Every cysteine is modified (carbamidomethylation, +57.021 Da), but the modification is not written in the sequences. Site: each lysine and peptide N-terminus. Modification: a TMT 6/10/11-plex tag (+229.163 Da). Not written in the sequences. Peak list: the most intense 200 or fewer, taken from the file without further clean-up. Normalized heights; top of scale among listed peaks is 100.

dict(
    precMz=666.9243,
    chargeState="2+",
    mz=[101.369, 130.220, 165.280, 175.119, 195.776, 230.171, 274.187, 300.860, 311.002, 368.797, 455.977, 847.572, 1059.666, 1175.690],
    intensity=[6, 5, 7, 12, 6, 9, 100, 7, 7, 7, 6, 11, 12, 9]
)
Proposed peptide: FLKPDVR
ID confidence: 0.90
Modifications: only the fixed ones
From protein: Focal adhesion kinase 1 (PTK2, Q05397)
Protein's organism: Homo sapiens
Measured neutral mass: 1331.834 Da
Fragment assignments:
  274.187 y2
  175.119 y1
  1059.666 b5
  847.572 b3
  230.171 cleaved tag

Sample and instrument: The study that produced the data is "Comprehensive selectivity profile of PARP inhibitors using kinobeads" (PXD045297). The analysed material came from Homo sapiens. The sample: material: lysate mix of HEK293, K-562, HepG2 cells and placenta; method: kinobeads pull-down, TMT labelled. The enzyme used for digestion was trypsin.